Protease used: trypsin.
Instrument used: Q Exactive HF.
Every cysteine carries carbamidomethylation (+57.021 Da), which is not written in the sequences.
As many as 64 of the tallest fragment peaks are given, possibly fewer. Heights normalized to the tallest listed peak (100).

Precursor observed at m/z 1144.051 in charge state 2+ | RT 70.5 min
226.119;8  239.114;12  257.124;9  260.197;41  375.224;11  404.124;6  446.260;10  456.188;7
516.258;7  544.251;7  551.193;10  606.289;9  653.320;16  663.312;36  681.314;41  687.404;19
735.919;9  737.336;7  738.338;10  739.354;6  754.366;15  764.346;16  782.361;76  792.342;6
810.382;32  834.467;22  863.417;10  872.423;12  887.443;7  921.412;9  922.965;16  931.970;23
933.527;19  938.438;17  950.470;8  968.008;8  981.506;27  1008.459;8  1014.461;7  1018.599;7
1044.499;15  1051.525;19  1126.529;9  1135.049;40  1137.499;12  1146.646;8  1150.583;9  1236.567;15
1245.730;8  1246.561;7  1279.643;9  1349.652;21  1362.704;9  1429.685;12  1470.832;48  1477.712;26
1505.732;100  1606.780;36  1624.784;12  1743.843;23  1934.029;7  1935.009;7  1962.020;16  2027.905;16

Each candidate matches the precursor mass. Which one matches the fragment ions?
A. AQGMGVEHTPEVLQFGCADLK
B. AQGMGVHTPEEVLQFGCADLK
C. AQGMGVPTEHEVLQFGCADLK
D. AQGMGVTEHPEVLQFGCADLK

Candidate B: AQGMGVHTPEEVLQFGCADLK.

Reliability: very strong, 99%
What each peak is: 1505.732 is y13+; 782.361 is b8+; 681.314 is b7+; 260.197 is y2+; 1135.049 is parent-H2O++; 663.312 is y6+; 1606.780 is y14+; 810.382 is y7+; 1477.712 is b14+; 1743.843 is y15+; 1349.652 is b13+; 1051.525 is y9+; 938.438 is y8+; 653.320 is a7+; 764.346 is b8-H2O+; 2027.905 is b19+; 1236.567 is b12+; 1044.499 is y19++; 754.366 is a8+; 1624.784 is b15+; 239.114 is b3-H2O+; 872.423 is y15++; 1137.499 is b11+; 375.224 is y3+; 863.417 is y15-H2O++; 446.260 is y4+; 1150.583 is y10+; 1279.643 is y11+; 606.289 is y5+; 921.412 is b17++; 257.124 is b3+; 1008.459 is b10+; 950.470 is y17++; 1014.461 is b19++; 516.258 is a6+; 544.251 is b6+; 739.354 is b14++; 404.124 is internal GCAD